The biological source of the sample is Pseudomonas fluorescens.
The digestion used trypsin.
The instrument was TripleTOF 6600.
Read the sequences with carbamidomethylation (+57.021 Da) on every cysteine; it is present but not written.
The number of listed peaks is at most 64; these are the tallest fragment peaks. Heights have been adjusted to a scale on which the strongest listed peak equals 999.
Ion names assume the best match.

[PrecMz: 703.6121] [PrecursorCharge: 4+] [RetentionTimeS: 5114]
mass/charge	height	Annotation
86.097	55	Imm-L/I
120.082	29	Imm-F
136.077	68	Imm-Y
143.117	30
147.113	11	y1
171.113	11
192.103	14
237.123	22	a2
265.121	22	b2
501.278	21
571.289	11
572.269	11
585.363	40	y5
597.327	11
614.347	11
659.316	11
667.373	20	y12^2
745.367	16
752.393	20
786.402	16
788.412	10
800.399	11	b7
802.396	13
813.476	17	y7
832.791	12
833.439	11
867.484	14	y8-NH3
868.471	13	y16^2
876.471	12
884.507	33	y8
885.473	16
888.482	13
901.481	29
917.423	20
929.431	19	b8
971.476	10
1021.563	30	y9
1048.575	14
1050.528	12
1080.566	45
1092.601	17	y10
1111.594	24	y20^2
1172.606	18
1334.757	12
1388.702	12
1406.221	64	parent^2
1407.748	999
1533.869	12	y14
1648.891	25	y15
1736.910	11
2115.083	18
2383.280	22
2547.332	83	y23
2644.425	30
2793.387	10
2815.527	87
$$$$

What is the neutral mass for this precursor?
With 1.00728 as the proton mass, (m/z − 1.00728) × 4 = 2810.419 Da.

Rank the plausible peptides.
YTTSHPLEFSDSLIQAHAEVPELVK (prob. 99%)

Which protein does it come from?
tRNA-2-methylthio-N(6)-dimethylallyladenosine synthase (miaB, Q3K6B7), residues 236 to 260.

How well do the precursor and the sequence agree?
Theoretical m/z 703.6104; mass error +2.4 ppm.

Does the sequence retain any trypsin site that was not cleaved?
No missed cleavages.

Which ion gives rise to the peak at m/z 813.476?
m/z 813.476 is y7: the last 7 residues (EVPELVK), charge 1+.